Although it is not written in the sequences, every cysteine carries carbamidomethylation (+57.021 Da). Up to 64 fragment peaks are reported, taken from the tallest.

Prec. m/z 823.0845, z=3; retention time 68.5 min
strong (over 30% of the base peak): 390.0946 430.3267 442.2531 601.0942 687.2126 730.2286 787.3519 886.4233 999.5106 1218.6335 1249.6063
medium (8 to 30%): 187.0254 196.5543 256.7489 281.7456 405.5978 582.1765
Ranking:
1) TSRPESEVIYSPDEKFEVGVAK | tentative, 60%
Interpreted peaks: b7+ (787.3519), b8+ (886.4233), b9+ (999.5106), y11+ (1218.6335), b11+ (1249.6063)

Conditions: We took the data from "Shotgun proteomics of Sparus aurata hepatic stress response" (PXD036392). Organism: Sparus aurata. Recorded for this sample: material: liver; trial: overcrowding; time: 54 days. Cleavage enzyme: trypsin. Instrument for these spectra: Q Exactive.